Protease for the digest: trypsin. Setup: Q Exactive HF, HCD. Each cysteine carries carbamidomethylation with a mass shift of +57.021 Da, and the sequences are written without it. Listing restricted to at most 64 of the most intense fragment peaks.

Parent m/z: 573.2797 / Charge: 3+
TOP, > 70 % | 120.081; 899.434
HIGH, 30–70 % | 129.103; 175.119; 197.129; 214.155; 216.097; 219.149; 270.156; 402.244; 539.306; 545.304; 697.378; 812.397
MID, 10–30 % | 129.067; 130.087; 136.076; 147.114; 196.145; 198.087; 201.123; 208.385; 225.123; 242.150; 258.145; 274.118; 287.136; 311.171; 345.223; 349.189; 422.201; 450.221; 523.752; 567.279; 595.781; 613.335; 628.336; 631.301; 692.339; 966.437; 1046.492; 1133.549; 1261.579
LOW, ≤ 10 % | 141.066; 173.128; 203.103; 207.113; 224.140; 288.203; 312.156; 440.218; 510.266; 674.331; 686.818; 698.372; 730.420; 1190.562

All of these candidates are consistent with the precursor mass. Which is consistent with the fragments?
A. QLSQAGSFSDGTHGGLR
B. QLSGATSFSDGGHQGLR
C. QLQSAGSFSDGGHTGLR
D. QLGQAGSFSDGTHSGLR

The answer is A, QLSQAGSFSDGTHGGLR. The counts of b and y ions that match are 20 for A, 6 for B, 17 for C and 4 for D.

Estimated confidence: 99%
Peak identities:
- immonium F, 120.08
- int. AG, 129.07
- int. LS-CO, 173.13
- y(1), 175.12
- int. SQ-H2O, 198.09
- int. LS, 201.12
- a(2), 214.16
- int. SQ, 216.10
- b(2)-H2O, 224.14
- b(2)-NH3, 225.12
- b(2), 242.15
- y(5)++, 270.16
- int. SQA, 287.14
- y(2), 288.20
- b(3)-H2O, 311.17
- b(3)-NH3, 312.16
- y(3), 345.22
- y(7)++, 349.19
- y(4), 402.24
- b(4)-NH3, 440.22
- y(9)++, 450.22
- b(5)-H2O, 510.27
- y(10)++, 523.75
- y(5), 539.31
- y(11)++, 567.28
- y(12)++, 595.78
- y(13)++, 631.30
- y(14)-NH3++, 686.82
- y(7), 697.38
- y(8), 812.40
- y(9), 899.43
- y(10), 1046.49
- y(11), 1133.55
- y(12), 1190.56
- y(13), 1261.58